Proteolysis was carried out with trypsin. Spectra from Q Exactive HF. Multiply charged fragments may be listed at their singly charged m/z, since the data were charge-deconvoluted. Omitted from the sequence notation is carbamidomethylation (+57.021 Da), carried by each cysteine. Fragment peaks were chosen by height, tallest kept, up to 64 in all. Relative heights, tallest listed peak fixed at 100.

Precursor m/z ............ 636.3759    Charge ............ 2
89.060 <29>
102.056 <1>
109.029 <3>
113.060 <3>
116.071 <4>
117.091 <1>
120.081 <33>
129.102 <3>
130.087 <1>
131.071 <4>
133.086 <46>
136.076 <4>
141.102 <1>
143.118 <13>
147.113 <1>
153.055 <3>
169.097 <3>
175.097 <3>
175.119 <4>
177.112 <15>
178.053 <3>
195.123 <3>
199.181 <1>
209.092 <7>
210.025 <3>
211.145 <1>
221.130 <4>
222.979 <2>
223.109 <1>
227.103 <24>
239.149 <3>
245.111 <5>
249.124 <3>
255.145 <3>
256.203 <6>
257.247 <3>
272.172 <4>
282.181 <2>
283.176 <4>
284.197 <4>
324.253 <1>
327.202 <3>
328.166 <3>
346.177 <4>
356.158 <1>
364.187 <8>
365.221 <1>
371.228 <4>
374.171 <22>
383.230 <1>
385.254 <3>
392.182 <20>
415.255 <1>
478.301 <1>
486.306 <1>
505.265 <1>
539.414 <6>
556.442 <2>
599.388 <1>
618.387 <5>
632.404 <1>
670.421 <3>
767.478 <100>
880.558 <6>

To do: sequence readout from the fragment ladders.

The precursor is at m/z 636.3759, its charge is 2+, and its neutral mass is 1270.737 Da.

Starting from water plus a proton (19.018), the y series reads from the C-terminus:
y1 175.119: +156.101 = R
y2 272.172: +97.053 = P
y3 385.254: +113.082 = L/I
y4 486.306: +101.052 = T
y5 599.388: +113.082 = L/I
y6 670.421: +71.033 = A
y7 767.478: +97.057 = P
y8 880.558: +113.080 = L/I
The whole peptide (MH+) lies 391.19 above the last y ion, matching an unresolved gap

b ions in order from the N-terminus, measured from a proton (1.007):
b2 245.111: +244.104 = a gap that may be F + P, or M(+15.99) + P (this step gives no order)
b3 392.182: +147.071 = F
b4 505.265: +113.083 = L/I

Reading, N- to C-terminus: [244.104]FLPALTLPR (unresolved stretches are given as masses). L is written for L/I.

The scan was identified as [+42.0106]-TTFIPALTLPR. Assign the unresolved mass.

[+42.0106]-TT accounts for the 244.104 gap (calc. 244.106).
The peptide's calculated mass is 1270.729 Da.

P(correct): 90%
Identified fragments:
mz,ion
175.119,y1 +R
272.172,y2 +P
385.254,y3 +L
486.306,y4 +T
599.388,y5 +L
670.421,y6 +A
767.478,y7 +P
880.558,y8 +I
245.111,b2 +[+42.0106]-TT
392.182,b3 +F
505.265,b4 +I
255.145,y2-NH3
327.202,y6-NH3²⁺
227.103,b2-H2O
374.171,b3-H2O
116.071,a1
364.187,a3
141.102,internal PA-CO
169.097,internal PA
211.145,internal IP
221.130,internal TF-CO
249.124,internal TF
282.181,internal IPA
383.230,internal PALT
120.081,imm F